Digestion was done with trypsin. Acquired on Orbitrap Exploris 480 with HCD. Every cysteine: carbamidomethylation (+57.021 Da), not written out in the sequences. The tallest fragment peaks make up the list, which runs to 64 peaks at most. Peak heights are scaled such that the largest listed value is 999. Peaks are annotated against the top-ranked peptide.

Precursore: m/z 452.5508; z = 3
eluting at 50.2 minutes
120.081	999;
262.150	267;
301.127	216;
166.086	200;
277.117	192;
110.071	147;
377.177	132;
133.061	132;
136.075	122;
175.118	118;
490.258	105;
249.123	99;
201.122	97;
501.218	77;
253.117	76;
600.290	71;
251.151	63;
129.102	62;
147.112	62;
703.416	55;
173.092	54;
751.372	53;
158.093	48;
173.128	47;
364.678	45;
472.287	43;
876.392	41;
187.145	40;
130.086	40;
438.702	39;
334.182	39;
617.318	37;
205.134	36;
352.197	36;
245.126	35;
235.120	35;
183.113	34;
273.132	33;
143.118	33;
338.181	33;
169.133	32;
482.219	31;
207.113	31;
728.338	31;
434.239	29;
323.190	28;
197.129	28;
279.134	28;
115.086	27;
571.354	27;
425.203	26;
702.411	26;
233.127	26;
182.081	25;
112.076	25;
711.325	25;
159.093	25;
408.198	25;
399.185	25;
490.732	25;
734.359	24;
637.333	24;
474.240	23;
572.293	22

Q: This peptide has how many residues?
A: Residues: 11.

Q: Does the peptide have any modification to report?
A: No, there is none to report.

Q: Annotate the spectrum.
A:
  110.07 H immonium
  120.08 F immonium
  166.09 y1
  169.13 VP-CO internal
  197.13 VP internal
  235.12 PH internal
  249.12 a2
  253.12 y2
  277.12 b2
  438.70 b7 2+
  482.22 y8-NH3 2+
  490.73 y8 2+
  501.22 PHEH internal
  600.29 PHEHV internal
  728.34 y6-H2O
  876.39 b7

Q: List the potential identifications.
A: FEVPHEHVQSF
Posterior probability: 0.98

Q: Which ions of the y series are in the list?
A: y1, y2 and y8.

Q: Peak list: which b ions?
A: b2 and b7.